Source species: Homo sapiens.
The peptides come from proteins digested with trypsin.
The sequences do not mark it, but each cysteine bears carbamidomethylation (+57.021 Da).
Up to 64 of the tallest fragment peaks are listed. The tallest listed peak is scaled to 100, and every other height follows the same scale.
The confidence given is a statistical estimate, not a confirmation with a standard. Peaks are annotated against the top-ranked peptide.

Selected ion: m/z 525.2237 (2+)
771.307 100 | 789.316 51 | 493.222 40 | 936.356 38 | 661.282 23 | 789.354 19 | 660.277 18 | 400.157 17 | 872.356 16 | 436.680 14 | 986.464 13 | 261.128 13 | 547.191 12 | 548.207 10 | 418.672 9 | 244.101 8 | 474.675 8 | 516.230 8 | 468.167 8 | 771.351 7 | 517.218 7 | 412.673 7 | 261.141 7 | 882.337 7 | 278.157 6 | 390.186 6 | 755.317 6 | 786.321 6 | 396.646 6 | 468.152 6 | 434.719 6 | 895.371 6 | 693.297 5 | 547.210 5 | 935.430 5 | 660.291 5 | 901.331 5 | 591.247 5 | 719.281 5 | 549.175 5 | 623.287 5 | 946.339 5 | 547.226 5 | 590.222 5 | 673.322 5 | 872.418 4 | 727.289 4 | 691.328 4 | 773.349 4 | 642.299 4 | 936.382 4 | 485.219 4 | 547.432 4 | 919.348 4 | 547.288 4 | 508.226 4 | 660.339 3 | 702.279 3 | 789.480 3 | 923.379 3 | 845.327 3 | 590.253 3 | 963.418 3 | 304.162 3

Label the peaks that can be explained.
ion	m/z
y5-H2O	771.307
y5	789.316
p-CH4SO^2	493.222
y6	936.356
y4	660.277
y6-CH4SO	872.356
b2	261.128
y3	547.191
y2	304.162

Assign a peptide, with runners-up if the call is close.
LM(+15.99)ELY(+79.97)ER
Assignment confidence: almost certain, 99%

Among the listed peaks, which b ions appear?
b2.